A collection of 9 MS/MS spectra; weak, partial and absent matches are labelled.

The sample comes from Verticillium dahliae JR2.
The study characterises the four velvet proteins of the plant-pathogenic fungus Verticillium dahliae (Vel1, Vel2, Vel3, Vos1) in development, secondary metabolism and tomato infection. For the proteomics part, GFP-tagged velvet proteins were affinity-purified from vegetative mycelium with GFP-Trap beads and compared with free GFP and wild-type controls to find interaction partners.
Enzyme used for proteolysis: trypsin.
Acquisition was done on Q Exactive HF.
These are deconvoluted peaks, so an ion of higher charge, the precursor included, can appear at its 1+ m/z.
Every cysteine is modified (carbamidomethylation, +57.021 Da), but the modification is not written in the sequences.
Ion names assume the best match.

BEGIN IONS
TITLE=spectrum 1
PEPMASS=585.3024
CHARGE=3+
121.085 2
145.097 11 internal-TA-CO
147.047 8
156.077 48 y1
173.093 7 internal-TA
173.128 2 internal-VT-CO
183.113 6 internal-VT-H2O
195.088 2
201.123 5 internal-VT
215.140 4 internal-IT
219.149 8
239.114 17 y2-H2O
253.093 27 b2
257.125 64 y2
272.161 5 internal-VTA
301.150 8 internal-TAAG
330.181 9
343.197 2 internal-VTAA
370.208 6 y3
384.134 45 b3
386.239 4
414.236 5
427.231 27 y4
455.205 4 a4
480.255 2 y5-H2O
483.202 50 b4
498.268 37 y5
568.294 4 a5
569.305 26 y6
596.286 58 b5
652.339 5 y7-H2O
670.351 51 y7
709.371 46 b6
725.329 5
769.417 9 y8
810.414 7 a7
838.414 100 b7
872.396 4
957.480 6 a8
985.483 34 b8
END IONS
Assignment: DHMVLLEFVTAAGITH (confident, 99%)
Chemical formula: C79H124N20O23S
Intensity explained: 94%
Bonds covered: 14 of 15
Precursor neutral mass: 1752.885 Da

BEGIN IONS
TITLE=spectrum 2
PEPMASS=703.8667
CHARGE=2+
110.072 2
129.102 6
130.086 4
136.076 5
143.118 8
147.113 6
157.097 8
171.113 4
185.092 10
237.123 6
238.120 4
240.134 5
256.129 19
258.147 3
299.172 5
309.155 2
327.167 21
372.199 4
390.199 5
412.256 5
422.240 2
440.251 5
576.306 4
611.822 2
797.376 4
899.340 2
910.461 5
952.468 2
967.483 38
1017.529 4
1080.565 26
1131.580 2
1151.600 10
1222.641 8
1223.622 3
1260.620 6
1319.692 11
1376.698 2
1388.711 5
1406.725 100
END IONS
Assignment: no peptide assigned
Precursor neutral mass: 1405.719 Da

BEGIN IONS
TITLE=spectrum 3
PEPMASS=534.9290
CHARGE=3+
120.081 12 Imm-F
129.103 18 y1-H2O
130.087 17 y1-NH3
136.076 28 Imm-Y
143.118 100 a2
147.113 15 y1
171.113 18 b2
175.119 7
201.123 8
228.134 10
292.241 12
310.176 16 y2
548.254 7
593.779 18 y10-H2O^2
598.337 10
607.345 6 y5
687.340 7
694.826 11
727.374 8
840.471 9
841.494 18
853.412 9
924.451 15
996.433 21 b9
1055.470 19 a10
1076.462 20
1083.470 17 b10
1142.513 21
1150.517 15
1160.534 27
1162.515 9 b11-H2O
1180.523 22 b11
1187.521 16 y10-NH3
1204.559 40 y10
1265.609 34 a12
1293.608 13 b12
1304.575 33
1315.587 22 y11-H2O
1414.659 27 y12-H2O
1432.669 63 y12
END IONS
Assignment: GIVEPTFVDSPLYK + a calcium ion in place of two protons (+37.947 Da) (site open) (probable, 90%)
Precursor neutral mass: 1601.765 Da

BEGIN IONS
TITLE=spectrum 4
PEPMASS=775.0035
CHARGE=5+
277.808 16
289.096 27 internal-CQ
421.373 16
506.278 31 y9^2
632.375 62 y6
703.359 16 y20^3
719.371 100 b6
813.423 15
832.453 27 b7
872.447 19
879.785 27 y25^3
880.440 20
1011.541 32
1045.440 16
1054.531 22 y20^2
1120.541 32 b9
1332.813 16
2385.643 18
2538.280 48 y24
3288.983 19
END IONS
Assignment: FTNKDIICQIVTSEISGDKVFSAAYAHELPAFGIK with an M+1 precursor (possible, 60%) or another sequence or form (possible, 40%)
Precursor neutral mass: 3869.981 Da (M+1 peak)

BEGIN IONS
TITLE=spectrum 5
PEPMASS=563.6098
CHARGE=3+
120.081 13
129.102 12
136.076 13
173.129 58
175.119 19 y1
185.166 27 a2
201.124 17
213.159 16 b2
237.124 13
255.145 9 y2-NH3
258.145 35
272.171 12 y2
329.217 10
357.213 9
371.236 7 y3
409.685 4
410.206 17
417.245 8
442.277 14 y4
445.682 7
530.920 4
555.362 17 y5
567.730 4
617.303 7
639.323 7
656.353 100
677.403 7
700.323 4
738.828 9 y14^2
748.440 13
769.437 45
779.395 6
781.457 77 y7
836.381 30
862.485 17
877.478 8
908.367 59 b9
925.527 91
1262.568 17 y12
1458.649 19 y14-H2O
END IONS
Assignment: VLVDGPSSDPELAVPR with a calcium ion in place of two protons (+37.947 Da) (unlocalised) (probable, 90%)
Precursor neutral mass: 1687.808 Da

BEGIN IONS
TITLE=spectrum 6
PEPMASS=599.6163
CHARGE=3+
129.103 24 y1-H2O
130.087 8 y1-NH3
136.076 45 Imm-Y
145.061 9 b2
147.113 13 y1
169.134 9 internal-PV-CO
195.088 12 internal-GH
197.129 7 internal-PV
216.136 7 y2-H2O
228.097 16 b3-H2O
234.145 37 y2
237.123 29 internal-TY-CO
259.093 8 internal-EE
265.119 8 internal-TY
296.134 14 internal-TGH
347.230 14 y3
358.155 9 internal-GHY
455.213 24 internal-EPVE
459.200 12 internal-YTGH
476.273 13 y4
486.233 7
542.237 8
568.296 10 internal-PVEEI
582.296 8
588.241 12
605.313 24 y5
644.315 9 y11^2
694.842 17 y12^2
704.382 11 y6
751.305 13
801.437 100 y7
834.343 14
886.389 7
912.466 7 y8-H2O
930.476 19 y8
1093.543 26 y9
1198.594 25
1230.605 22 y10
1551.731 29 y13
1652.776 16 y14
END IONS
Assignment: GSTYTGHYEPVEEISK (confident, 99%)
Chemical formula: C79H117N19O29
Intensity explained: 87%
Bonds covered: 14 of 15
Precursor neutral mass: 1795.827 Da

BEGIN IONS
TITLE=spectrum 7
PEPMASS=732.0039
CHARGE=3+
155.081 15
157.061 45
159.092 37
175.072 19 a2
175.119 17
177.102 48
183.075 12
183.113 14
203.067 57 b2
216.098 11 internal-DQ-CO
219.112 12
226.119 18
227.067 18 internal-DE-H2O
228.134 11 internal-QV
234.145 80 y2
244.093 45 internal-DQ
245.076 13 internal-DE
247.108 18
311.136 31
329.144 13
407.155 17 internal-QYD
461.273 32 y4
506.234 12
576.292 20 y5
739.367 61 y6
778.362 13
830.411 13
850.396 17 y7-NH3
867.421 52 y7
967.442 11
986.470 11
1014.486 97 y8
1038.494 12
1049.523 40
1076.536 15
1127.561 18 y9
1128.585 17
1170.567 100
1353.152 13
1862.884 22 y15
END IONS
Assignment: SDQDEFTDKLFQYDQVSK with an M+1 precursor (confident, 98%)
Chemical formula: C96H141N23O36
Intensity explained: 52%
Bonds covered: 9 of 17
Precursor neutral mass: 2192.990 Da (M+1 peak)

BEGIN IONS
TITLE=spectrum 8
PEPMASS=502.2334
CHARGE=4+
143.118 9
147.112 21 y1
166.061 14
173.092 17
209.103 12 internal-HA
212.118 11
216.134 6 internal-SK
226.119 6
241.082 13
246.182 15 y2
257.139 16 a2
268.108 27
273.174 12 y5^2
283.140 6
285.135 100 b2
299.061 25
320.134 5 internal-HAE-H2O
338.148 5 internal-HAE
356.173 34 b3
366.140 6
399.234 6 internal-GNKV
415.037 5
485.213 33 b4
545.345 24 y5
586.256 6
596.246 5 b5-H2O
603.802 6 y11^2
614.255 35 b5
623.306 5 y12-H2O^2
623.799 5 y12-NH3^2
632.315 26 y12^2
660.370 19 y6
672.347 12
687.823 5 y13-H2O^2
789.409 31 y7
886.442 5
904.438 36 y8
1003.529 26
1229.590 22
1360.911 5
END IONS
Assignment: FHAEEEGSSKDEN(deam)GNKVK (confident, 99%)
Chemical formula: C83H128N24O34
Intensity explained: 68%
Bonds covered: 12 of 17
Precursor neutral mass: 2004.904 Da

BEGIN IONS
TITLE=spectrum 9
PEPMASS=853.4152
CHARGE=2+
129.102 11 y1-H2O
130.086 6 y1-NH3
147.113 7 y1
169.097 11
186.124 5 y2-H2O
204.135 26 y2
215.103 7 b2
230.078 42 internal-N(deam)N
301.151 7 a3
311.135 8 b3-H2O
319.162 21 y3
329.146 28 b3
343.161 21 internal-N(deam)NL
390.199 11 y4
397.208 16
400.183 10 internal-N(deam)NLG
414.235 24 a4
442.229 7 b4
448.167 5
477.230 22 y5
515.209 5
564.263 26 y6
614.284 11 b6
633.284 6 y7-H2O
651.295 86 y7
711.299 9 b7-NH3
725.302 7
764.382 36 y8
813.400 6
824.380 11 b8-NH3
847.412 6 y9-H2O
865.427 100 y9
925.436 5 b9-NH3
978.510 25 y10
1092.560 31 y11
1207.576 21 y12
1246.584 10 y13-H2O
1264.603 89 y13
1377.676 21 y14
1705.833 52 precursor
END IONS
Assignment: VN(deam)NLGDNITISSSADGK (confident, 98%)
Chemical formula: C69H116N20O30
Intensity explained: 94%
Bonds covered: 15 of 16
Precursor neutral mass: 1704.816 Da